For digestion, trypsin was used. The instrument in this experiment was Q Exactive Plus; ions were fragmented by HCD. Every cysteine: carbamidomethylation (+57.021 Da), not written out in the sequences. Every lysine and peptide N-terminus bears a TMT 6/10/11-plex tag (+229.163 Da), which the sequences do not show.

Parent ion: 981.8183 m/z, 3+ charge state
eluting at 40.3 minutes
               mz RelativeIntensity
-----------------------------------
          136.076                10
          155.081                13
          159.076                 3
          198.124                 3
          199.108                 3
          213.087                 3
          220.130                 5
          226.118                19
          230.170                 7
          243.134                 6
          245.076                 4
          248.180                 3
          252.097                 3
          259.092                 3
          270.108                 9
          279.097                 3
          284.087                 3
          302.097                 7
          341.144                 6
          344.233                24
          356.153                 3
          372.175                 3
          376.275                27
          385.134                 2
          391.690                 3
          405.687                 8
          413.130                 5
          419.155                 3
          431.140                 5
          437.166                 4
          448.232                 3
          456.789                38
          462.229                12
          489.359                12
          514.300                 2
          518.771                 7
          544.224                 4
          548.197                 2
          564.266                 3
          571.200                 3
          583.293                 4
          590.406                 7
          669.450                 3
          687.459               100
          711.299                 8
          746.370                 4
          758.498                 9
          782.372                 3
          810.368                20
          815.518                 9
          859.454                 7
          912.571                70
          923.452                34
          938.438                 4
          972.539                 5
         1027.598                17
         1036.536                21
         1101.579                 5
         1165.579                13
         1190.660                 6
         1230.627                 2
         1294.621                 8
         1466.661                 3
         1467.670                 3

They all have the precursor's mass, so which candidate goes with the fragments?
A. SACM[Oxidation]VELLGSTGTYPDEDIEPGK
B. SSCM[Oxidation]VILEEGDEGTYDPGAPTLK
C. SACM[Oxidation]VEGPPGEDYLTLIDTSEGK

B
How many b and y ions does each candidate match? 1 for A, 20 for B and 1 for C.

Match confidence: 0.99
Identified fragments:
136.076  imm. Y
155.081  PG internal
159.076  GT internal
199.108  PT internal
213.087  DP internal
226.118  PGA internal
230.170  whole tag
243.134  LE internal
245.076  DE internal
259.092  EE internal
270.108  DPG internal
279.097  YD internal
284.087  EGD-H2O internal
302.097  EGD internal
341.144  DPGA internal
344.233  y4++
372.175  LEE internal
376.275  y1
431.140  EEGD internal
437.166  GTYD internal
456.789  y7++
489.359  y2
514.300  y8++
564.266  b3
590.406  y3
669.450  y4-H2O
687.459  y4
711.299  b4
746.370  b5-CH4SO
758.498  y5
782.372  a5
810.368  b5
815.518  y6
859.454  b6-CH4SO
912.571  y7
923.452  b6
972.539  b7-CH4SO
1027.598  y8
1036.536  b7
1101.579  b8-CH4SO
1165.579  b8
1190.660  y9
1230.627  b9-CH4SO
1294.621  b9
1466.661  b11
1467.670  b11 iso1